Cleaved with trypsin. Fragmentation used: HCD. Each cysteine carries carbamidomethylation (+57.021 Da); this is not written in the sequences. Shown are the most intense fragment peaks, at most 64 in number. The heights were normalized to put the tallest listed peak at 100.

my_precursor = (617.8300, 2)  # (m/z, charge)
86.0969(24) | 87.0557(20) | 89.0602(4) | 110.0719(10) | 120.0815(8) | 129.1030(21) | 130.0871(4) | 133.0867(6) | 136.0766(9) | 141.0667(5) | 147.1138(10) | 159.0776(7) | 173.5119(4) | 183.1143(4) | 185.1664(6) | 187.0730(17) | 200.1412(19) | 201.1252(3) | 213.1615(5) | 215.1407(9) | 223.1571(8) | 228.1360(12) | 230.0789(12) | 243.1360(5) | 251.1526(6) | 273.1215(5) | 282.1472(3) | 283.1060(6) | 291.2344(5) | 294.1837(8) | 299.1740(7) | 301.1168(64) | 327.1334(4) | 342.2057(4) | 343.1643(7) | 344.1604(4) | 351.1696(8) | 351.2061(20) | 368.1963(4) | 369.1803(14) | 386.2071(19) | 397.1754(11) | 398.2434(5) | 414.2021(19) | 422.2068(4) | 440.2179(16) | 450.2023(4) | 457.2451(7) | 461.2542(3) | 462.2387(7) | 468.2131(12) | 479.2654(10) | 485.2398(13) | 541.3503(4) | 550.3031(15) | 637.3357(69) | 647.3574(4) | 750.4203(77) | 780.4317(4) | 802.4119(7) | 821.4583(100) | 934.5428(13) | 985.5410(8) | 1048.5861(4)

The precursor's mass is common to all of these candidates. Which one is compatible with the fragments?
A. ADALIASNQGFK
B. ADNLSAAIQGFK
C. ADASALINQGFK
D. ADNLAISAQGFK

Option D. b and y ions with a match: 6 for A, 10 for B, 6 for C and 14 for D.

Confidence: 99%
Matched peaks: 147.11 [y1 +K]; 294.18 [y2 +F]; 351.21 [y3 +G]; 479.27 [y4 +Q]; 550.30 [y5 +A]; 637.34 [y6 +S]; 750.42 [y7 +I]; 821.46 [y8 +A]; 934.54 [y9 +L]; 1048.59 [y10 +N]; 187.07 [b2 +AD]; 301.12 [b3 +N]; 414.20 [b4 +L]; 485.24 [b5 +A]; 129.10 [y1-H2O]; 130.09 [y1-NH3]; 461.25 [y4-H2O]; 462.24 [y4-NH3]; 283.11 [b3-H2O]; 397.18 [b4-NH3]; 468.21 [b5-NH3]; 159.08 [a2]; 273.12 [a3]; 386.21 [a4]; 457.25 [a5]; 183.11 [internal-IS-H2O]; 200.14 [internal-NL-CO]; 201.13 [internal-IS]; 228.14 [internal-NL]; 230.08 [internal-DN]; 299.17 [internal-NLA]; 343.16 [internal-DNL]; 344.16 [internal-SAQG]; 86.10 [imm(L/I)]; 87.06 [imm(N)]; 120.08 [imm(F)]